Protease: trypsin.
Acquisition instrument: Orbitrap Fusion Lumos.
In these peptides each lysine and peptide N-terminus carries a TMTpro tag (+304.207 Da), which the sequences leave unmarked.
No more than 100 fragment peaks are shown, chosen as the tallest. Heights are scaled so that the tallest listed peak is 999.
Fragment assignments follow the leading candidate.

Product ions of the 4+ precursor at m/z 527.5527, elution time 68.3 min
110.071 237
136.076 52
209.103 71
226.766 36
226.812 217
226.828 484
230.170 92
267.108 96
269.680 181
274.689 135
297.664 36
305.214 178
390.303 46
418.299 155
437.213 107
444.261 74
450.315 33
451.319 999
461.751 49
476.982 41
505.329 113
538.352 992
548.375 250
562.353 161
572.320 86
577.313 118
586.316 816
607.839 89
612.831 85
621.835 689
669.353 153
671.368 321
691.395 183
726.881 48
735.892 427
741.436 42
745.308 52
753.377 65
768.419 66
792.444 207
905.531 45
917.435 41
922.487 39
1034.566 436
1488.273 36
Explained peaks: 110.071 -> imm. H | 209.103 -> HA internal | 267.108 -> EH internal | 269.680 -> y2^2+ | 305.214 -> whole tag | 390.303 -> a1 | 418.299 -> b1 | 437.213 -> EHAV internal | 451.319 -> y1 | 505.329 -> b2 | 538.352 -> y2 | 562.353 -> b3 | 577.313 -> b8-H2O^2+ | 586.316 -> b8^2+ | 612.831 -> b9-H2O^2+ | 621.835 -> b9^2+ | 671.368 -> b10^2+ | 691.395 -> b4 | 726.881 -> b11-H2O^2+ | 735.892 -> b11^2+ | 792.444 -> b5 | 905.531 -> b6 | 1034.566 -> b7
Likeliest peptide: LSGETLEHAVEVSK, 99%
Modifications: only the fixed ones
Molecular formula: C80[13C]14H157N19[15N]4O30
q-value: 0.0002
Measured neutral mass: 2106.182 Da